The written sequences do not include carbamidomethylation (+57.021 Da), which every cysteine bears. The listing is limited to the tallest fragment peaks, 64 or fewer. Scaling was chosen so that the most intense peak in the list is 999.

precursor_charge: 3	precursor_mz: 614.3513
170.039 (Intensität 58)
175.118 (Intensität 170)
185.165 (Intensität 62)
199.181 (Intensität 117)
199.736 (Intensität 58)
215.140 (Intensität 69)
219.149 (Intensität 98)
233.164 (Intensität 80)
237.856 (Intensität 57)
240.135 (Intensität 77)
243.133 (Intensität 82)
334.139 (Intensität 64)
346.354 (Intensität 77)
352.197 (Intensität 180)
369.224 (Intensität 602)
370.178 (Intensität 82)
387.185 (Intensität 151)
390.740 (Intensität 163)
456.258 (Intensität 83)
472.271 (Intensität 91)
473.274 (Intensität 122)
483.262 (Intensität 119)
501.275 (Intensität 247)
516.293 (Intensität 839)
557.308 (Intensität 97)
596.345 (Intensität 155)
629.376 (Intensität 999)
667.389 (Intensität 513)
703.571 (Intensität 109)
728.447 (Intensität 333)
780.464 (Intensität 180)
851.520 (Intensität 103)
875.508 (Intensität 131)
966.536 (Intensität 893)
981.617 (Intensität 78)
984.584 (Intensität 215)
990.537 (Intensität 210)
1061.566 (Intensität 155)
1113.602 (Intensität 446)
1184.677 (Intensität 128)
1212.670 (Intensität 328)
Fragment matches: 175.118 (y(1)); 240.135 (b(5)-18(2+)); 334.139 (int ADF); 352.197 (y(3)-17); 369.224 (y(3)); 390.740 (b(8)(2+)); 516.293 (y(4)); 557.308 (b(11)(2+)); 596.345 (b(6)); 629.376 (y(5)); 667.389 (b(7)); 728.447 (y(6)); 780.464 (b(8)); 851.520 (b(9)); 875.508 (y(7)); 966.536 (b(10)); 990.537 (y(8)); 1061.566 (y(9)); 1113.602 (b(11)); 1184.677 (a(12)); 1212.670 (b(12))
Possible peptides: {"SVRPGVAIADFVIFPPR": "99%"}
Mods: none | Error: -2.1 ppm | Cleavages seen: 10 of 16 | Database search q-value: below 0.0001 | Protein match: Homogentisate 1,2-dioxygenase (HGD, Q93099) | Precursor neutral mass: 1840.032 Da | Order taken from the database: S1-V6

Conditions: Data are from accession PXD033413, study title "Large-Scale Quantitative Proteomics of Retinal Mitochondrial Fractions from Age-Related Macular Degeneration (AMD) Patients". organism=Homo sapiens. Sample details: material: retinal pigment epithelium, organelle-enriched fraction; clinical group: early AMD (Minnesota Grading System stage 2). enzyme=trypsin. Mass spectrometer: Orbitrap Fusion Lumos.